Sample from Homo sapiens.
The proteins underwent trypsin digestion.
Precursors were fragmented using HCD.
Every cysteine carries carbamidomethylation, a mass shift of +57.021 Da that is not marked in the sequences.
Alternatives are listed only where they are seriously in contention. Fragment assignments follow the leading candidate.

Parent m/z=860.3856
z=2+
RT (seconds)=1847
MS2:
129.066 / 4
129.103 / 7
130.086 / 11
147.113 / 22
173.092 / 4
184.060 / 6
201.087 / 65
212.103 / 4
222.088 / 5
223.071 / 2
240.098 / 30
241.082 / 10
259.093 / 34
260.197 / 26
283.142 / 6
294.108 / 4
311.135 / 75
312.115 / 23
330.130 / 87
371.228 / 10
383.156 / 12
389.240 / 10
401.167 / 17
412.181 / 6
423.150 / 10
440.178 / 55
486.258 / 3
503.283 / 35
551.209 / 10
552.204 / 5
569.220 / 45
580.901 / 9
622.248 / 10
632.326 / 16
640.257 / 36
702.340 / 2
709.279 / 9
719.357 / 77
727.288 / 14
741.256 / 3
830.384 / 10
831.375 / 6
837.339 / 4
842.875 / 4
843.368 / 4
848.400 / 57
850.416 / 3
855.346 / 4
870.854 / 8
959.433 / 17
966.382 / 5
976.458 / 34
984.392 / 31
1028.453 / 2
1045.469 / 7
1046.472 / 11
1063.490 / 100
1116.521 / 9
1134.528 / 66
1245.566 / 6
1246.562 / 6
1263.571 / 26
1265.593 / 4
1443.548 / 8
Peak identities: 147.11 = y1, 260.20 = y2, 389.24 = y3, 503.28 = y4, 632.33 = y5, 719.36 = y6, 848.40 = y7, 976.46 = y8, 1063.49 = y9, 1134.53 = y10, 1263.57 = y11, 129.10 = y1-H2O, 130.09 = y1-NH3, 371.23 = y3-H2O, 486.26 = y4-NH3, 830.38 = y7-H2O, 831.38 = y7-NH3, 959.43 = y8-NH3, 1046.47 = y9-NH3, 1116.52 = y10-H2O, 1245.57 = y11-H2O, 240.10 = b2-NH3, 311.14 = b3-NH3, 440.18 = b4-NH3, 569.22 = b5-NH3, 640.26 = b6-NH3, 727.29 = b7-NH3, 855.35 = b8-NH3, 984.39 = b9-NH3, 1443.55 = b13-NH3, 173.09 = int AE-CO, 201.09 = int AE, 241.08 = int EE-H2O, 259.09 = int EE, 330.13 = int AEE, 401.17 = int AEEA, 1246.56 = y11-H2O 13C
Best hit: QQAEEASQESENELK
Match confidence: secure
PTMs: none
Chemical formula: C68H110N20O32
Calculated monoisotopic mass: 1718.7595 Da
Bond coverage: 11 of 14
Protein match: Oxidized low-density lipoprotein receptor 1 (OLR1, P78380)
Location: 89-103
Protein's organism: Homo sapiens
Precursor neutral mass: 1718.757 Da